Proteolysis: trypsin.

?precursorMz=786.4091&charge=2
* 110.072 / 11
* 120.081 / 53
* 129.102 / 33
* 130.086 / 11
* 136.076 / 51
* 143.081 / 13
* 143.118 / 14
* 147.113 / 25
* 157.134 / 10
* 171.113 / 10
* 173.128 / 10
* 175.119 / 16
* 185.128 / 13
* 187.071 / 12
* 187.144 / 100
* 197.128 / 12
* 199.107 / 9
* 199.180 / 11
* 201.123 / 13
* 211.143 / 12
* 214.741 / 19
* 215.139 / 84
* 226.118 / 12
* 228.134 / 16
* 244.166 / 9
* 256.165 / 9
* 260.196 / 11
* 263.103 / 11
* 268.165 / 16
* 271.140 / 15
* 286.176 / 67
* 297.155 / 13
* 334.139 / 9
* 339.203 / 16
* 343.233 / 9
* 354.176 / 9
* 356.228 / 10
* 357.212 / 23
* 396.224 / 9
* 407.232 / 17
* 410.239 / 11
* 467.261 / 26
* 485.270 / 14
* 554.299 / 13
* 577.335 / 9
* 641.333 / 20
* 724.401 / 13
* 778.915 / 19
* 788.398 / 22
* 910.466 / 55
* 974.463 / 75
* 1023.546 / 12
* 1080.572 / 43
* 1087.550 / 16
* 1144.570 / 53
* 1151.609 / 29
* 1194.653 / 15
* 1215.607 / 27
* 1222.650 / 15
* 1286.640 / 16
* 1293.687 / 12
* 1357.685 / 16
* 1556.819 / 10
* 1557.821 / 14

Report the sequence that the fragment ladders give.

A neutral mass of 1570.804 Da follows from the precursor at m/z 786.4091 with charge 2+.

y ions in order from the C-terminus, measured from water plus a proton (19.018):
y1 147.113: +128.095 = K
y2 260.196: +113.083 = L/I
y3 407.232: +147.036 = M(+15.99)
y4 554.299: +147.067 = F
y5 641.333: +87.034 = S
y6 788.398: +147.065 = F
y? 974.463: +186.065 = a gap that could be W, or A + D, or E + G
y? 1087.550: +113.087 = L/I
y? 1144.570: +57.020 = G
y? 1215.607: +71.037 = A
y? 1286.640: +71.033 = A
y? 1357.685: +71.045 = A
The last y ion falls 214.13 short of MH+, which corresponds to a gap that could be L/I + T

For the b series, read from the N-terminus and start from a proton (1.007):
b2 215.139: +214.132 = a gap that could be L/I + T
b3 286.176: +71.037 = A
b4 357.212: +71.036 = A
b? 485.270: +128.058 = a gap that could be Q, or A + G

So far the sequence reads [gap 214.132]AAAGL[gap 186.065]FSFM(ox)LK, with masses in place of the unread parts. Each L may be isoleucine.

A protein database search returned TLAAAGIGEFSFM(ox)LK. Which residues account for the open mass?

TL accounts for the 214.132 gap (calc. 214.132).
GE accounts for the 186.065 gap (calc. 186.064).
Total: 1570.807 Da calculated, 1570.804 Da from the precursor.

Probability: 99%
What each peak is: 147.113 is y1, 260.196 is y2, 407.232 is y3, 554.299 is y4, 641.333 is y5, 788.398 is y6, 974.463 is y8, 1087.550 is y9, 1144.570 is y10, 1215.607 is y11, 1286.640 is y12, 1357.685 is y13, 215.139 is b2, 286.176 is b3, 357.212 is b4, 485.270 is b6, 129.102 is y1-H2O, 130.086 is y1-NH3, 343.233 is y3-CH4SO, 577.335 is y5-CH4SO, 724.401 is y6-CH4SO, 910.466 is y8-CH4SO, 1023.546 is y9-CH4SO, 1080.572 is y10-CH4SO, 1151.609 is y11-CH4SO, 1222.650 is y12-CH4SO, 1293.687 is y13-CH4SO, 197.128 is b2-H2O, 268.165 is b3-H2O, 339.203 is b4-H2O, 410.239 is b5-H2O, 467.261 is b6-H2O, 187.144 is a2, 143.081 is int AA, 143.118 is int GI-CO, 157.134 is int LA-CO, 171.113 is int GI, 185.128 is int LA, 187.071 is int GE, 228.134 is int GIG, 256.165 is int LAA, 271.140 is int AAAG, 334.139 is int GEF, 120.081 is imm F